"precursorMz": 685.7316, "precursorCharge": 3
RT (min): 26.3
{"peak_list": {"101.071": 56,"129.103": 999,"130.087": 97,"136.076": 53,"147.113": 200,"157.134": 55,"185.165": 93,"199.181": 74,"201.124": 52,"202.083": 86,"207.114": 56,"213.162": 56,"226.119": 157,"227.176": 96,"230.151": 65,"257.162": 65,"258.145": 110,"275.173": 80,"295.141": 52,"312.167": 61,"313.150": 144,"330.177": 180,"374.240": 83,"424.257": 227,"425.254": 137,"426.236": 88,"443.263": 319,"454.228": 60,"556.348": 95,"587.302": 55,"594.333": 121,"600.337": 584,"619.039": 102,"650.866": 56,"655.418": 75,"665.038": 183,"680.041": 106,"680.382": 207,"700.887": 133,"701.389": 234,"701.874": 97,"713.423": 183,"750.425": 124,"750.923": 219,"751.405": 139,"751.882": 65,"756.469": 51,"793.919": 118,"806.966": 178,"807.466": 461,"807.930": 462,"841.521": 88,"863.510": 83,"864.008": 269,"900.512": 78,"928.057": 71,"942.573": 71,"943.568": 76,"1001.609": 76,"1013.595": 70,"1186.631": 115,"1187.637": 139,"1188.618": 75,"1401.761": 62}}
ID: SNKIIVTIDETKIPEVQK
Assignment confidence: 0.99
Could also be: nothing close
Mods: none | Monoisotopic mass: 2054.1623 Da | Matched intensity: 54% | Bond coverage: 14 of 17 | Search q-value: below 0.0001 | Protein: ATP/GTP-binding site motif A (P-loop):PUA domain:Queuine/other tRNA-ribosyltransferase:Uncharacterized domain 2 (MMP1595, Q6LWV9) | Residues whose order the peaks leave open: S1-N2, D9-E10, P14-E15
Peak annotations:
129.103 → y1-18
600.337 → y5
443.263 → b4
750.923 → y13^2 13C
147.113 → y1
713.423 → y6
330.177 → b3
806.966 → y14^2
313.150 → b3-17
1187.637 → y10 13C
425.254 → b4-18
700.887 → y12^2
750.425 → y13^2
1186.631 → y10
258.145 → y2-17
130.087 → y1-17
556.348 → b5
841.521 → y7
426.236 → b4-17
202.083 → b2
374.240 → y3
863.510 → y15^2
275.173 → y2
943.568 → y8 13C
655.418 → b6
942.573 → y8
257.162 → y2-18
312.167 → b3-18
101.071 → imm(Q)
756.469 → b7

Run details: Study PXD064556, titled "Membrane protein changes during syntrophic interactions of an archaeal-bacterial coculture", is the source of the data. The study's record names Nitratidesulfovibrio vulgaris str. Hildenborough and Methanococcus maripaludis S2. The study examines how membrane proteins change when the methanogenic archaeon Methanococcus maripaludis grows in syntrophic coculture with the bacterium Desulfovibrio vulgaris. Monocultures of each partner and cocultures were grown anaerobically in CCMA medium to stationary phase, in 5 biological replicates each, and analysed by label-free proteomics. Sample conditions: treatment: monoculture; material: whole cells; medium: CCMA medium, anaerobic, 37 °C; time: stationary phase. Proteins were subjected to digestion with trypsin. Fragment spectra were generated by HCD and measured on Orbitrap Exploris 480.